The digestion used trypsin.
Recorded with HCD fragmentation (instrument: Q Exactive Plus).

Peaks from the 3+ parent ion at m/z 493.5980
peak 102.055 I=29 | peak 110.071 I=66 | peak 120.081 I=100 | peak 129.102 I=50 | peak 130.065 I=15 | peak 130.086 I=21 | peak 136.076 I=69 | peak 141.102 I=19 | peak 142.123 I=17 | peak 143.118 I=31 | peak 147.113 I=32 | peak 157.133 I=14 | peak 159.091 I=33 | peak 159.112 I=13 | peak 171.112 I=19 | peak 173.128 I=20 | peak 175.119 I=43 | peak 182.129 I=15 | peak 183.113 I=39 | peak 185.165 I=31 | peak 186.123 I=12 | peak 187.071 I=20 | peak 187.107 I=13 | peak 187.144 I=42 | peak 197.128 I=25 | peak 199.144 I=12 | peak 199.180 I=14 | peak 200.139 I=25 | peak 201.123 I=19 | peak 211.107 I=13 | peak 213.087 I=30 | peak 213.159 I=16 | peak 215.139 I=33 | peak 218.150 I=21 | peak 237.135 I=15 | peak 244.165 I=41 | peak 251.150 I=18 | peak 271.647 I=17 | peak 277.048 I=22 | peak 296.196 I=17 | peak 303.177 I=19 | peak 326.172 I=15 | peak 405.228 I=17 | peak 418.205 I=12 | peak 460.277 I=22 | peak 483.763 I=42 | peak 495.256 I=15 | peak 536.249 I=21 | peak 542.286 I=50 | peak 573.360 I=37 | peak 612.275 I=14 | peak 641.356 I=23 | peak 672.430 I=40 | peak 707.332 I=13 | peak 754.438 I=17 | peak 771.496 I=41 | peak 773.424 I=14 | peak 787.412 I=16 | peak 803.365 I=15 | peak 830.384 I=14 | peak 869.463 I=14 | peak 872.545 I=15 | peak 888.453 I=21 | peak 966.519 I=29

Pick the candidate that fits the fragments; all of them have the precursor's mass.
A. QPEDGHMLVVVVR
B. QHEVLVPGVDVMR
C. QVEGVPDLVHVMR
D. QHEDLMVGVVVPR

The answer is QVEGVPDLVHVMR, option C.

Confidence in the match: very strong, 99%
Assignments:
102.055: E immonium
110.071: H immonium
175.119: y1
200.139: a2
211.107: b2-NH3
271.647: y4(2+)
326.172: int PDL
405.228: y3
483.763: y8(2+)
495.256: b5-H2O
542.286: y4
641.356: y5
707.332: b7-H2O
754.438: y6
869.463: y7
966.519: y8